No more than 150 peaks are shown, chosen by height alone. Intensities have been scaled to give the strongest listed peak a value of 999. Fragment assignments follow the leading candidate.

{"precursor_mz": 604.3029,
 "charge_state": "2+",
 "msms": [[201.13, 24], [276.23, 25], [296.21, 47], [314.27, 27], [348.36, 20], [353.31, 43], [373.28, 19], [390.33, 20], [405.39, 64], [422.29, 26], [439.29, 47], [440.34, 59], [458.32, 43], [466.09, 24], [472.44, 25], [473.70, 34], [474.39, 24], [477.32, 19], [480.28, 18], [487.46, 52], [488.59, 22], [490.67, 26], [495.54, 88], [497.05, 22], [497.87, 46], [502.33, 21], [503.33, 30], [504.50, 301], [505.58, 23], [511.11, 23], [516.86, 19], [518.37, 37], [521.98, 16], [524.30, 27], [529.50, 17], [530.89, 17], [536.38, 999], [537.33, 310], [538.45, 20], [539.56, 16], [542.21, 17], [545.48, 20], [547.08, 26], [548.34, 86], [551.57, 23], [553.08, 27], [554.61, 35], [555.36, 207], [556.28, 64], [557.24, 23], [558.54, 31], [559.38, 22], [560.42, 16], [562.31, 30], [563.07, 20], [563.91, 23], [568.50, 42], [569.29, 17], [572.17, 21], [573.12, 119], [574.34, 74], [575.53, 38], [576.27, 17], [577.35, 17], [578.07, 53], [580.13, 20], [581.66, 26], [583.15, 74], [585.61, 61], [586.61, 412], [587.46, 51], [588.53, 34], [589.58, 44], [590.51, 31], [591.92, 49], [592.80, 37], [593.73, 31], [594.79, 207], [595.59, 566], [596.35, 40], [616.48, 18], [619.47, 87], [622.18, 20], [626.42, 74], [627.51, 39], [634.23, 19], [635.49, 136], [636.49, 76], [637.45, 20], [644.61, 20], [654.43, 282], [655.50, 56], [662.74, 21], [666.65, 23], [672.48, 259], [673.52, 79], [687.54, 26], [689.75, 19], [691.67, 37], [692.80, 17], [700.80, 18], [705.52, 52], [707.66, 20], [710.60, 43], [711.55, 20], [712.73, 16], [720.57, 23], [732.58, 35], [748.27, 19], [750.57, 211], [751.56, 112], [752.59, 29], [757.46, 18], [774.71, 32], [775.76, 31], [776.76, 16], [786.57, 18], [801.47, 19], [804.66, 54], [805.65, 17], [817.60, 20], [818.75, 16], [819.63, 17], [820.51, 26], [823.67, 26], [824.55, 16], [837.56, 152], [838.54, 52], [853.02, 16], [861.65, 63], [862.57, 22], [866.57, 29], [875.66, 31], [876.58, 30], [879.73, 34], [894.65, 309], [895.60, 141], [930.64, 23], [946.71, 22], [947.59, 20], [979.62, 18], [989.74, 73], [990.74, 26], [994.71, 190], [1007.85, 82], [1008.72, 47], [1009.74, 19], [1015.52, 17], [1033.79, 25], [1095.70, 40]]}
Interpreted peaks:
y2 +TR 276.23
y3 +Y 439.29
y4 +P 536.38
y5 +V 635.49
y6 +D 750.57
y7 +S 837.56
y8 +G 894.65
y9 +L 1007.85
y9(2+) 504.50
b2 +EA 201.13
b3 +L 314.27
b5 +GS 458.32
b7 +DV 672.48
y4-H2O 518.37
y7-NH3 820.51
y9-H2O(2+) 495.54
b3-H2O 296.21
b4-H2O 353.31
b5-H2O 440.34
b6-H2O 555.36
b7-H2O 654.43
precursor-H2O(2+) 595.59
y4+i 537.33
b6-H2O+i 556.28
b7-H2O+i 655.50
b7+i 673.52
y6+i 751.56
y7+i 838.54
y8+i 895.60
y9+i 1008.72
Top candidate: EALGSDVPYTR
Posterior probability: 99%
Calculated monoisotopic mass: 1206.5881 Da
Precursor mass error: +2.6 ppm
Explained intensity: 52%
Cleavages seen: 8 of 10
Observed mass: 1206.591 Da

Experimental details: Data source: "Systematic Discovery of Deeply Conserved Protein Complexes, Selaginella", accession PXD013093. This sample is of Selaginella moellendorffii origin. Sample conditions: run type: fraction series; material: green tissue; extract: native protein extract, size exclusion chromatography; fraction: SEC fraction 04. Protease for the digest: trypsin. Acquired on Orbitrap Fusion Lumos. Fragments were measured at unit resolution, so match them within 0.5 m/z.